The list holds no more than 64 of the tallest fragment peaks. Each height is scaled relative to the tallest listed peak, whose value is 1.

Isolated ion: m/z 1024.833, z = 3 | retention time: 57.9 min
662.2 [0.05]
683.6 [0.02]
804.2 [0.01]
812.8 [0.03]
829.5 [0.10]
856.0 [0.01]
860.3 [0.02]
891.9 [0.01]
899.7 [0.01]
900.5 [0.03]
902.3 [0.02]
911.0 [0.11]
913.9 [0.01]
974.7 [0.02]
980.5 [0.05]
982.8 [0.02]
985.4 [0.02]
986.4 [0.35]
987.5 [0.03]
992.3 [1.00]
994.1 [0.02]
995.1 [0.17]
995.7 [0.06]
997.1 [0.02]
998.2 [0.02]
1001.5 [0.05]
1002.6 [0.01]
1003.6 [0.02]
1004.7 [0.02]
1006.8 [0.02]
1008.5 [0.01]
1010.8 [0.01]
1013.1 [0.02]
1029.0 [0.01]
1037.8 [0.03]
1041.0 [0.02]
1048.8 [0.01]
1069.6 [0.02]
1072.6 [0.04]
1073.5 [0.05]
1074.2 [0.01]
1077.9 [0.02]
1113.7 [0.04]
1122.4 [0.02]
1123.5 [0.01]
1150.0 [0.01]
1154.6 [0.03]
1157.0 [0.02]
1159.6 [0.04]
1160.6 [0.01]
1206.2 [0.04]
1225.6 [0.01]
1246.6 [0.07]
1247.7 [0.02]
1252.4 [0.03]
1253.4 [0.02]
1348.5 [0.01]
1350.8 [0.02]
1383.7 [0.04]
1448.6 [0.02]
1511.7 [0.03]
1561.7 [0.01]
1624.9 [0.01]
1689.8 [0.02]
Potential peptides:
1. (+229.16)-ESSEPTGS(+79.97)PAPVIQHSSATAPSNGLSVR (confidence 0.85)
PTMs: a TMT 6/10/11-plex tag on the N-terminus and phosphorylation on S8 | Chemical formula: C123[13C]4H208N36[15N]O49P | Intensity explained: 77% | Bond coverage: 12 of 27 | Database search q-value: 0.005 | Source protein: Cyclic AMP-dependent transcription factor ATF-7 (ATF7, P17544) | Location: 416-443 | Order not shown by the fragments: E1-E4, P5-S8, P9-A10, P11-V12, P21-R28
Annotation: 662.2 b4, 812.8 y16 2+, 829.5 y8, 900.5 y9, 911.0 y18 2+, 986.4 b8-H3PO4, 992.3 p-H3PO4 3+, 995.1 y20 2+, 1001.5 y10, 1002.6 y10 isotope, 1069.6 y21-H2O 2+, 1072.6 y11, 1073.5 b20-H3PO4 2+, 1113.7 b20-H2O 2+, 1154.6 b10-H3PO4, 1159.6 y12, 1160.6 y12 isotope, 1246.6 y13, 1247.7 y13 isotope, 1252.4 b10, 1253.4 b10 isotope, 1350.8 b12-H3PO4, 1383.7 y14, 1448.6 b12, 1511.7 y15, 1689.8 b14

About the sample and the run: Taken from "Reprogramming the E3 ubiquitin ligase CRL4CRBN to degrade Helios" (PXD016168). Organism: Homo sapiens. Conditions of this sample: run type: fraction series; strain: Jurkat; material: cells; health: T-cell acute lymphoblastic leukemia cell line; time: 4 hours; tmt channels: vehicle (DMSO) x3, ALV1 1 µM, ALV2 1 µM; fraction: 6. Proteolytic enzyme: trypsin. Precursors were fragmented using CID; instrument: Orbitrap Fusion Lumos. Fragment m/z values are accurate only to about 0.5.